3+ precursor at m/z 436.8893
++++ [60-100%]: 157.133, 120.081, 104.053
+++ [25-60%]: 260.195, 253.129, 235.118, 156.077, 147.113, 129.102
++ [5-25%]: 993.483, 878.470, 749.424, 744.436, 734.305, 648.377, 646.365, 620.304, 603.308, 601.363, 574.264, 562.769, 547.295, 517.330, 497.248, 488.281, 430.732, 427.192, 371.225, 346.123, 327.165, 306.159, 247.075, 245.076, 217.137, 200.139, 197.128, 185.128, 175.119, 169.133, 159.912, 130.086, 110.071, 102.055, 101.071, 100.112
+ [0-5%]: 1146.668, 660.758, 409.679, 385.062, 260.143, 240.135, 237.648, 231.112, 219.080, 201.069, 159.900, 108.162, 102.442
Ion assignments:
147.113	y1
260.195	y2
517.330	y4
648.377	y5
749.424	y6
878.470	y7
993.483	y8
497.248	y8 2+
562.769	y9 2+
185.128	b2
129.102	y1-H2O
130.086	y1-NH3
371.225	y3-H2O
430.732	y7-H2O 2+
157.133	a2
346.123	int(DET)
102.055	imm(E)
104.053	imm(M)
Peptide candidates:
* ALMDETMKELK (99%)
Calculated mass: 1307.6465 Da | Backbone bonds with an ion: 8 of 10 | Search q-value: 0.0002 | From protein: Apolipoprotein E (APOE, P02649) | Position in protein: 80-90 | Organism: Homo sapiens

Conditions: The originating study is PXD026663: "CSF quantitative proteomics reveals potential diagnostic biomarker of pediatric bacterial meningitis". The sample material stems from Homo sapiens. Sample conditions: material: cerebrospinal fluid. Proteins were proteolysed with trypsin. Instrument = Q Exactive. The software merged each recognised isotope cluster into one peak at charge 1.